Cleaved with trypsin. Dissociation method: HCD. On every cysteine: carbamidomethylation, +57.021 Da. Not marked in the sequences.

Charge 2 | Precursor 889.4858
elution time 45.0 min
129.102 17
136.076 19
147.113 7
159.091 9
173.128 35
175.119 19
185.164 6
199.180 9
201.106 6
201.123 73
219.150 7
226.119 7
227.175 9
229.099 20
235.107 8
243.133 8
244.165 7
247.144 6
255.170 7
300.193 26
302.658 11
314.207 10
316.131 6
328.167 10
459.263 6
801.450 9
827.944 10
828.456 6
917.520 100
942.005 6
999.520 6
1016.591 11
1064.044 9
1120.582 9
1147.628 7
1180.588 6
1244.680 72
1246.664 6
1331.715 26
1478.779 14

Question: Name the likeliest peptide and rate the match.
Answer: SLVFSPMVPQIYAAVR (confident, 99%)

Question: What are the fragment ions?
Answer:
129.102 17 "unassigned"
136.076 19 "immonium Y"
147.113 7 "unassigned"
159.091 9 "unassigned"
173.128 35 "a2"
175.119 19 "y1"
185.164 6 "unassigned"
199.180 9 "unassigned"
201.106 6 "internal PM-CO"
201.123 73 "b2"
219.150 7 "internal VF-CO"
226.119 7 "internal PQ"
227.175 9 "unassigned"
229.099 20 "internal PM"
235.107 8 "internal FS"
243.133 8 "unassigned"
244.165 7 "unassigned"
247.144 6 "internal VF"
255.170 7 "unassigned"
300.193 26 "b3"
302.658 11 "unassigned"
314.207 10 "unassigned"
316.131 6 "internal SPM"
328.167 10 "internal PMV"
459.263 6 "y8++"
801.450 9 "unassigned"
827.944 10 "unassigned"
828.456 6 "unassigned"
917.520 100 "y8"
942.005 6 "unassigned"
999.520 6 "unassigned"
1016.591 11 "y9"
1064.044 9 "unassigned"
1120.582 9 "unassigned"
1147.628 7 "y10"
1180.588 6 "unassigned"
1244.680 72 "y11"
1246.664 6 "unassigned"
1331.715 26 "y12"
1478.779 14 "y13"

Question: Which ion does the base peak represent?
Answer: m/z 917.520 represents y8, namely the last 8 residues (PQIYAAVR), charge 1+.

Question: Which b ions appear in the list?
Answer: b2 and b3.